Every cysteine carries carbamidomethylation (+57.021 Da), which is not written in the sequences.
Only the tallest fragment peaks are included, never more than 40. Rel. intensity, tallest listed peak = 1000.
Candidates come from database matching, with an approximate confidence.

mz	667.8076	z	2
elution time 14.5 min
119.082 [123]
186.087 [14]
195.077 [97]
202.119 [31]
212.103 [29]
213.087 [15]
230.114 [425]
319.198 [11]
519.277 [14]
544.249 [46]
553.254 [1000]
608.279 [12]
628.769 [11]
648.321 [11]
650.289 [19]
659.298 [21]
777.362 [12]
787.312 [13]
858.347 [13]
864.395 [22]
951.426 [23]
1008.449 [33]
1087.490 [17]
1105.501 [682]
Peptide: TQPGSSEEAEATK 99%
Matched intensity: 89%
Bond coverage: 8 of 12
Observed mass: 1333.601 Da
Order taken from the database: T1-Q2, A9-E10, A11-K13
Explained peaks: 202.12 [a2]; 212.10 [b2-H2O]; 213.09 [b2-NH3]; 230.11 [b2]; 319.20 [y3]; 519.28 [y5]; 544.25 [y11-H2O²⁺]; 553.25 [y11²⁺]; 608.28 [y12-H2O²⁺]; 648.32 [y6]; 659.30 [p-NH3²⁺]; 777.36 [y7]; 864.40 [y8]; 951.43 [y9]; 1008.45 [y10]; 1087.49 [y11-H2O]; 1105.50 [y11]

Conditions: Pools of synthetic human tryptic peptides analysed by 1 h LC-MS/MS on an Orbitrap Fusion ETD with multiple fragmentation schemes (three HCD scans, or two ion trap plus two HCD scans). Recorded for this sample: run type: standard. Precursors were fragmented using HCD. Sample: chemically synthesised peptides.